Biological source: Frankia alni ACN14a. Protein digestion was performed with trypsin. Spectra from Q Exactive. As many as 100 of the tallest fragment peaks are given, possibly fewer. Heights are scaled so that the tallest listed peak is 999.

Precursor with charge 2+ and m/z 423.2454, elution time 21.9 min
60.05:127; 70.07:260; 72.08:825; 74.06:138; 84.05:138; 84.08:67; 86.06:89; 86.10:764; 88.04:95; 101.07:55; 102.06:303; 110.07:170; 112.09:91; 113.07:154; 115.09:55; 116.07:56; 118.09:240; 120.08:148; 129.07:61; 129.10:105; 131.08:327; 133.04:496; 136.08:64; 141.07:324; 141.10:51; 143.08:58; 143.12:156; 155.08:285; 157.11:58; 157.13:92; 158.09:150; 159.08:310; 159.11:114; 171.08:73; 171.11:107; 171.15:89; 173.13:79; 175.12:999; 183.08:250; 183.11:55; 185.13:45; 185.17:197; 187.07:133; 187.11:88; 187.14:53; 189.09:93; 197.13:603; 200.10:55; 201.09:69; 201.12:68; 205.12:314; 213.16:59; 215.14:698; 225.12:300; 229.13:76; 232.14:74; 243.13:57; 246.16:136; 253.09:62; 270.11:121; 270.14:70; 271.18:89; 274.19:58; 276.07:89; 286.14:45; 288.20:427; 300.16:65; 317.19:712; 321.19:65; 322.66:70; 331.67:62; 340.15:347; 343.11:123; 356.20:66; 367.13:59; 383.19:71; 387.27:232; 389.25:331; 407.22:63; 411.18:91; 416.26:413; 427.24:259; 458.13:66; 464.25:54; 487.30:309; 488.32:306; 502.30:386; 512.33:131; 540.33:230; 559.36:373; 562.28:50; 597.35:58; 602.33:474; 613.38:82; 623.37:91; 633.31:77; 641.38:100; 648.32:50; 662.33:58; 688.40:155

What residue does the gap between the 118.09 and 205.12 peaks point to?
Taking the difference yields 87.03, in agreement with serine (S), residue mass 87.03.

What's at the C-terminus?
Valine, i.e. V.

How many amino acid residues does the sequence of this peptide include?
8 residues in total.

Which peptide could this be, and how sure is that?
RAQALTSV
Confidence in the match: 0.98
Other contenders: none

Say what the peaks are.
ion	m/z
imm(V)	72.08
imm(L/I)	86.10
y2	205.12
b4	427.24
y1	118.09
b5	540.33
imm(T)	74.06
imm(Q-17)	84.05
a5	512.33
imm(S)	60.05
b6	641.38
imm(R-17)	112.09
b6-18	623.37
y2-18	187.11
a6	613.38
b3	356.20
b6^2	321.19
imm(Q)	101.07
Likely interfering peptide: ELDAVAAR, 2+, precursor 422.73. Ions: y1 175.12, b2 243.13, y2 246.16, y3 317.19, y4 416.26, y5 487.30, y6 602.33